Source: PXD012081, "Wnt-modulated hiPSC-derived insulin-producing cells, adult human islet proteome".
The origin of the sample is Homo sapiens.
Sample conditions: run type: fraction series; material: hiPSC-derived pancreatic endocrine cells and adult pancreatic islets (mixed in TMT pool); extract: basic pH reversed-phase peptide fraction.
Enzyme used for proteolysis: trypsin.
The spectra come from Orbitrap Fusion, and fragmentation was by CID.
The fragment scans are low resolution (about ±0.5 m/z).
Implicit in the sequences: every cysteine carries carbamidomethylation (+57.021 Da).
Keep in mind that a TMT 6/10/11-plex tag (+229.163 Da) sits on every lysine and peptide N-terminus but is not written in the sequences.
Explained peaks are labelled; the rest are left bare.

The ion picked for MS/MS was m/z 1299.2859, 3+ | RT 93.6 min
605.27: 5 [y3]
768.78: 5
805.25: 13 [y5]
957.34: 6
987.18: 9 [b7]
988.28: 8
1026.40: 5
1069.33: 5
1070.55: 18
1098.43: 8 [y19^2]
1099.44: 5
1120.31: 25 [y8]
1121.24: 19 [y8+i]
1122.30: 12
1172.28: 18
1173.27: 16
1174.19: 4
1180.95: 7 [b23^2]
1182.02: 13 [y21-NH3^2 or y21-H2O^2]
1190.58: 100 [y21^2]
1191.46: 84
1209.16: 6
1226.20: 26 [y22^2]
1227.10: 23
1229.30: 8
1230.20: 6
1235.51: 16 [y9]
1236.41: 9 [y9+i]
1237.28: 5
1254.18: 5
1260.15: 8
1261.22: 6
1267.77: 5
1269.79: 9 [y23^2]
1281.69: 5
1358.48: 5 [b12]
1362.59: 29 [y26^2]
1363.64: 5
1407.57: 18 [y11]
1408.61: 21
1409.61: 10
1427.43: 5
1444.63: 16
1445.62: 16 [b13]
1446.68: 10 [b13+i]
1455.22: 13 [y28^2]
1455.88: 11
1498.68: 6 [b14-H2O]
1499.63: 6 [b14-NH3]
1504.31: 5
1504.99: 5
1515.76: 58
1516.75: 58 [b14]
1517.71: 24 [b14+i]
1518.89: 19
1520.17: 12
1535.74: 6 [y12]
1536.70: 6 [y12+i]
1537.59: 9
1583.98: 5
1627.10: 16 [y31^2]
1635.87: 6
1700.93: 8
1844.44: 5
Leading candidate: EEGVSQQGQ[Deamidated]GAGSAPSGSGSSWVQGDDPSMSLTQK
Certainty: 25%
Alternatives: EEGVSQQGQGAGSAPSGSGSSWVQGDDPSMSLTQK picked at isotope +1 25%; EEGVSQ[Deamidated]QGQGAGSAPSGSGSSWVQGDDPSMSLTQK 15%; EEGVSQQ[Deamidated]GQGAGSAPSGSGSSWVQGDDPSMSLTQK 15%; something else 20%